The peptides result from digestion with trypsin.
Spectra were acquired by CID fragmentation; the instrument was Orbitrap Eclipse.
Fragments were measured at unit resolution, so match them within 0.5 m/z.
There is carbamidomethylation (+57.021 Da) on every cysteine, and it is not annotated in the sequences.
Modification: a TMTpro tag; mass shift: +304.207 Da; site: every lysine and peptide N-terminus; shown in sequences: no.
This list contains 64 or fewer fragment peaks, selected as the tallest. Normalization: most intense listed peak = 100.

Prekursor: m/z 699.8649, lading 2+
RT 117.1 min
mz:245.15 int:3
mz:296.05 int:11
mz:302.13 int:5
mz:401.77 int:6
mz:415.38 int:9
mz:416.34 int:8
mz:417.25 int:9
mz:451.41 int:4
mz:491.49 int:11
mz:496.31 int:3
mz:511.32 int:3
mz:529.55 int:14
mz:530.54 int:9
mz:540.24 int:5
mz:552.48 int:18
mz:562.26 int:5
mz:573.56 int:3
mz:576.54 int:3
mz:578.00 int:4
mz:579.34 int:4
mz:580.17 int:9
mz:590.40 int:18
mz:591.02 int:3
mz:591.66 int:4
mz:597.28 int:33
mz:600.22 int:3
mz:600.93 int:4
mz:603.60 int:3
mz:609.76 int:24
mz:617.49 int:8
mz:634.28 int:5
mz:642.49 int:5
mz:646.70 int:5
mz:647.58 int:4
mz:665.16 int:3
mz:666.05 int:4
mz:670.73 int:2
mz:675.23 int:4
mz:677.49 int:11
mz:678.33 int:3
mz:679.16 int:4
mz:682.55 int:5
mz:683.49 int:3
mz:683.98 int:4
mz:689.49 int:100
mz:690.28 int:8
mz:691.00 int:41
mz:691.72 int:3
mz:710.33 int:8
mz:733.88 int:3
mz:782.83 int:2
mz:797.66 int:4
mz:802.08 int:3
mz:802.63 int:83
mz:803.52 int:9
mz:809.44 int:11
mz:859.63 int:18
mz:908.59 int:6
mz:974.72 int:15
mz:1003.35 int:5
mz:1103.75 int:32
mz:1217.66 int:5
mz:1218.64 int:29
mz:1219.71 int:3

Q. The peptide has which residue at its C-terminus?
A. It is tyrosine (Y).

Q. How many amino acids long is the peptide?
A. The peptide is 9 residues long.

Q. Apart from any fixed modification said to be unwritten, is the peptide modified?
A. Modifications to report: none.

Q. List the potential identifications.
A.
  WVVIGDENY (99%)

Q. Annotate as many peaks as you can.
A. b(3) at 689.49, b(4) at 802.63, precursor-H2O++ at 691.00, y(5) at 597.28, b(7) at 1103.75, b(2) at 590.40, b(5) at 859.63, b(6) at 974.72, b(1) at 491.49, y(7) at 809.44, y(2) at 296.05, y(5)-NH3 at 580.17, b(4) iso1 at 803.52, y(6) at 710.33, y(8) at 908.59, b(8) at 1217.66, y(4) at 540.24, y(5)-H2O at 579.34

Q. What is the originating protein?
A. Aconitate hydratase, mitochondrial (Aco2, Q99KI0), residues 657 to 665.